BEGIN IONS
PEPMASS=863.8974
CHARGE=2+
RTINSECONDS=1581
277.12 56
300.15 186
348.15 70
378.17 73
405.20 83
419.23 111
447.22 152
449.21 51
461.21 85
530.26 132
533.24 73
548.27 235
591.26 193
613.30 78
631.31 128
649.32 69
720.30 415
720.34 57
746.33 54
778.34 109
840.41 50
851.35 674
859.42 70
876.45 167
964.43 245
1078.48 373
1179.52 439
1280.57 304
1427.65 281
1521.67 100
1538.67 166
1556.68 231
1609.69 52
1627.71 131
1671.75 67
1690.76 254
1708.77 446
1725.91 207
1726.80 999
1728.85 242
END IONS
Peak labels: 405.20 = y3, 591.26 = y4, 720.30 = y5, 851.35 = y6, 964.43 = y7, 1078.48 = y8, 1179.52 = y9, 1280.57 = y10, 1427.65 = y11, 1556.68 = y12, 1627.71 = y13, 300.15 = b3, 447.22 = b4, 548.27 = b5, 649.32 = b6, 876.45 = b8, 1538.67 = y12-H2O, 1609.69 = y13-H2O, 530.26 = b5-H2O, 631.31 = b6-H2O, 746.33 = b7-NH3, 859.42 = b8-NH3, 419.23 = a4, 1726.80 = prec, 277.12 = EF internal, 348.15 = AEF internal, 378.17 = EFT internal, 449.21 = AEFT internal
Candidate: VAEFTTNLMEE[Carbamidomethyl]EEK - likely, 75%; alternatively VAEFTTNLMEEE[Carbamidomethyl]EK - unlikely, 5%; alternatively VAEFTTNLMEEEE[Carbamidomethyl]K - unlikely, 5%; alternatively anything else - unlikely, 15%
Protein match: Myosin-9 (Myh9, Q8VDD5) | Protein's organism: Mus musculus

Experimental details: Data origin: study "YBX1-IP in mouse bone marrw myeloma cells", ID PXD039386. Sample species: Mus musculus. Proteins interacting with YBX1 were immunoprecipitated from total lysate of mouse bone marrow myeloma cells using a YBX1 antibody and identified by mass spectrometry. The sample: material: bone marrow myeloma cells; treatment: immunoprecipitation with anti-YBX1 antibody; extract: YBX1 immunoprecipitate, in-gel trypsin digest. Protease for the digest: trypsin. Acquired on Q Exactive HF with CID.